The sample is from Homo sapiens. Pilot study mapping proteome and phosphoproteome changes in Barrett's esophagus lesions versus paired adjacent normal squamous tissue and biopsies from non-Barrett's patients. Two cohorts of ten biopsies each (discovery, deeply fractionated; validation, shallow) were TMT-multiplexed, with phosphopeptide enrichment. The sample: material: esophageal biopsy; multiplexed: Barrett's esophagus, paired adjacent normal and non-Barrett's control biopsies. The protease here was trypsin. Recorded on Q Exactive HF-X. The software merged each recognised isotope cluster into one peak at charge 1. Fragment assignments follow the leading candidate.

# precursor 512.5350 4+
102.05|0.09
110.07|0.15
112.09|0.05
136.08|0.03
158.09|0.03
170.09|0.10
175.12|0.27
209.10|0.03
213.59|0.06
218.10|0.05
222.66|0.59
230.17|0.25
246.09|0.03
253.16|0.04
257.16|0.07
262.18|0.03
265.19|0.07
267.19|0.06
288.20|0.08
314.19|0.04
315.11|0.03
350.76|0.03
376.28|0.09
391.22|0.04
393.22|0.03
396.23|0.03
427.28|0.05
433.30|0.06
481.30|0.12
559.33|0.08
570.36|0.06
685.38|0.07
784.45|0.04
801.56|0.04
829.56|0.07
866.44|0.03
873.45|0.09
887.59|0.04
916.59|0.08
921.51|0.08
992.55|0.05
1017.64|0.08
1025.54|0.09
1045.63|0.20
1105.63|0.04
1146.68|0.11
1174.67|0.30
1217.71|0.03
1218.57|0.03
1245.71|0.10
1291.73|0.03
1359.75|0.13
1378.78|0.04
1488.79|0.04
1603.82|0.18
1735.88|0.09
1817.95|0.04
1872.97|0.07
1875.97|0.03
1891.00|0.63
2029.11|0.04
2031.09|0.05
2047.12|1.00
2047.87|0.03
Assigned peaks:
y1 +R	175.12
y3^2 +LR	222.66
y4 +D	559.33
y7 +ANE	873.45
y10 +SEE	1218.57
b2^2 +(tmt)-LK(tmt)	350.76
b3 +E	829.56
b4 +S	916.59
b5 +E	1045.63
b6 +E	1174.67
b7 +A	1245.71
b8 +N	1359.75
b9 +E	1488.79
b10 +D	1603.82
y1-NH3	158.09
y2-NH3	314.19
y3-NH3	427.28
a3	801.56
a5	1017.64
a6	1146.68
a7	1217.71
p	2047.12
immonium E	102.05
immonium R-NH3	112.09
cleaved tag	230.17
Matches: {"(tmt)-LK(tmt)ESEEANEDLRR": "99%"}
Elemental formula: C80[13C]8H149N23[15N]2O30
Monoisotopic mass: 2046.1111 Da
Precursor mass error: -0.1 ppm
Share of listed intensity explained: 59%
Backbone bonds with an ion: 10 of 12
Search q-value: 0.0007
Taxon: Homo sapiens
Observed mass: 2046.111 Da
Order not shown by the fragments: L1-K2, L11-R12